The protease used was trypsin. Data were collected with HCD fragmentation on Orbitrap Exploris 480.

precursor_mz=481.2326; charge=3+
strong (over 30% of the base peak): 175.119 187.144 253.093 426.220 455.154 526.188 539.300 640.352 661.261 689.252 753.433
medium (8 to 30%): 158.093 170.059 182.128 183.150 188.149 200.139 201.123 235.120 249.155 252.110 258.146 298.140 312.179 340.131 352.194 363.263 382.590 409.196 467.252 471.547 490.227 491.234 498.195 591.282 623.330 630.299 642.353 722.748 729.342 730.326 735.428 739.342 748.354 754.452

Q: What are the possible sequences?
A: HDSDAYLTLNHR, very strong

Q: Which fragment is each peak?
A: 158.093 (y1-NH3) | 175.119 (y1) | 252.110 (internal NH) | 253.093 (b2) | 312.179 (y2) | 409.196 (y3-NH3) | 426.220 (y3) | 455.154 (b4) | 498.195 (a5) | 526.188 (b5) | 539.300 (y4) | 623.330 (y5-NH3) | 640.352 (y5) | 661.261 (a6) | 689.252 (b6) | 735.428 (y6-H2O) | 753.433 (y6)

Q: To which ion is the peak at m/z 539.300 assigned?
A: Peak at m/z 539.300, assigned y4: the last 4 residues (LNHR), charge 1+.

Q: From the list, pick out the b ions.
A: b2, b4, b5 and b6.